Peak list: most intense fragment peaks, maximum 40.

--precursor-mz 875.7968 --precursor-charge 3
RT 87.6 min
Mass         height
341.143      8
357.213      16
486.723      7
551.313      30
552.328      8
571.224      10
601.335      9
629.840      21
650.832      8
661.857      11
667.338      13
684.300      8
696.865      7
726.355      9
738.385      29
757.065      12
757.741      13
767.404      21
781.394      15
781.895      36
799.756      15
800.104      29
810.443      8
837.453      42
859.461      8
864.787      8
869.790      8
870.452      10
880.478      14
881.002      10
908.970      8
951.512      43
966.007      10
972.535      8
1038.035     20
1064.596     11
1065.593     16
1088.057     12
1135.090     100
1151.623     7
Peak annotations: {"y5": 551.313, "y8 +LTD": 880.478, "y9 +A": 951.512, "y10 +I": 1064.596, "y11^2 +H": 601.335, "y12^2 +G": 629.840, "y21^2": 1135.090, "y21^3": 757.065, "y22^3 +K": 799.756, "y23^3 +L": 837.453, "b3 +DLK": 357.213, "b7": 810.443, "b10 +LLD": 1151.623, "b14^2": 781.394, "b19^2": 1038.035, "precursor-H2O^3": 869.790, "int. PEN": 341.143}
Peptide call: DLKPENILLDTDGHIALTDFGLSK
Match confidence: 90%
PTMs: none | Formula: C117H189N29O39 | Calculated monoisotopic mass: 2624.3697 Da | Mass error: -0.4 ppm | Bond coverage: 11 of 23 | Neutral mass: 2624.369 Da | Order not shown by the fragments: P4-I7, L8-D10, T11-D12, L17-D19, F20-K24

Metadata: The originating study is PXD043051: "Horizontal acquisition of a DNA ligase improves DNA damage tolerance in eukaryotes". Taxonomy: Adineta vaga. Recorded for this sample: material: whole animal soluble protein extract. Enzyme used for proteolysis: trypsin. Mass spectrometer used: timsTOF Pro.